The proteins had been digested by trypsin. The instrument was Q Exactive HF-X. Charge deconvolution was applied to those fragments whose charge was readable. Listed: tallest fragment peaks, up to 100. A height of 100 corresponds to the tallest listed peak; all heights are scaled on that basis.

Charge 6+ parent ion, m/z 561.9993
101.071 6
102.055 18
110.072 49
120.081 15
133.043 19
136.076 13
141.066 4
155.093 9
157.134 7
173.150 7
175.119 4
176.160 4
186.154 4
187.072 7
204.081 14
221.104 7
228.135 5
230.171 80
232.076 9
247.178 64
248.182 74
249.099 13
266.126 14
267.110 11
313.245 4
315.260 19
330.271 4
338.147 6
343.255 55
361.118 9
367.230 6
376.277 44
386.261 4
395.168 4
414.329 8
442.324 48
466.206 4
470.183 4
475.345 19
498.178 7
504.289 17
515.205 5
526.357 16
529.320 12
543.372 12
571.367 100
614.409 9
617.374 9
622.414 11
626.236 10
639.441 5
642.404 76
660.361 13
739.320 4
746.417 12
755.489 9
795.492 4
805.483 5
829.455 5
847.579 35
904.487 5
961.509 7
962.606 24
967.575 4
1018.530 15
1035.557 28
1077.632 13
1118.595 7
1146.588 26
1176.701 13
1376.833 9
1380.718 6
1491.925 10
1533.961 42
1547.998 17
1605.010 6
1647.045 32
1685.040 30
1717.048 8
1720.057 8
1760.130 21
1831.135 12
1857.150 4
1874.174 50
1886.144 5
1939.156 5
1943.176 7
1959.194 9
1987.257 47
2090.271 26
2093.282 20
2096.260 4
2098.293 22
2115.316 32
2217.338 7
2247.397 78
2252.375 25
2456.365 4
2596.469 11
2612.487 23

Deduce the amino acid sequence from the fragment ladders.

In neutral form, the 6+ precursor at m/z 561.9993 has a mass of 3365.952 Da.

Starting from water plus a proton (19.018), the y series reads from the C-terminus:
y1 376.277: +357.259 = K(+229.16)
y3 847.579: +471.302 = a gap that could be K(+229.16) + N
y4 962.606: +115.027 = D
y5 1077.632: +115.026 = D
y6 1176.701: +99.069 = V
y7 1533.961: +357.260 = K(+229.16)
y8 1647.045: +113.084 = L/I
y9 1760.130: +113.085 = L/I
y10 1874.174: +114.044 = N
y11 1987.257: +113.083 = L/I
y12 2115.316: +128.059 = Q
y13 2252.375: +137.059 = H
y? 2612.487: +360.112 = residues not identified by this step
Between the last y ion and the whole peptide (MH+): 754.47 = residues not identified by this step

From the N-terminus, the b series, with one proton (1.007) as its origin:
b1 343.255: +342.248 = L/I with the terminal +229.16
b2 442.324: +99.069 = V
b3 571.367: +129.043 = E
b4 642.404: +71.037 = A
b5 755.489: +113.085 = L/I
b? 1380.718: +625.229 = residues not identified by this step

What the steps support is (+229.16)-LVEAL[gap 360.112]HQLNLLK(+229.16)VDD[gap 471.302]K(+229.16); they leave the rest open. L = Leu or Ile.

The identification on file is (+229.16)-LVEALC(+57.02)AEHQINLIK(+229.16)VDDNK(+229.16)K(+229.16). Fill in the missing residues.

The gap of 360.112 is C(+57.02)AE, calculated 360.110.
The gap of 471.302 is NK(+229.16), calculated 471.301.
Whole peptide: calculated 3365.952 Da, measured 3365.952.

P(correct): 99%
Fragment ions: 376.277 (y1) | 847.579 (y3) | 962.606 (y4) | 1077.632 (y5) | 1176.701 (y6) | 1533.961 (y7) | 1647.045 (y8) | 1760.130 (y9) | 1874.174 (y10) | 1987.257 (y11) | 2115.316 (y12) | 2252.375 (y13) | 2612.487 (y16) | 343.255 (b1) | 442.324 (b2) | 571.367 (b3) | 642.404 (b4) | 755.489 (b5) | 1380.718 (b10) | 1857.150 (y10-NH3) | 2098.293 (y12-NH3) | 315.260 (a1) | 414.329 (a2) | 543.372 (a3) | 614.409 (a4) | 204.081 (int(C(+57.02)A-CO)) | 228.135 (int(IN)) | 232.076 (int(C(+57.02)A)) | 249.099 (int(EH-H2O)) | 266.126 (int(HQ)) | 267.110 (int(EH)) | 338.147 (int(AEH)) | 361.118 (int(C(+57.02)AE)) | 395.168 (int(EHQ)) | 466.206 (int(AEHQ)) | 498.178 (int(C(+57.02)AEH)) | 101.071 (Q immonium) | 102.055 (E immonium) | 110.072 (H immonium) | 133.043 (C(cam) immonium) | 230.171 (whole tag)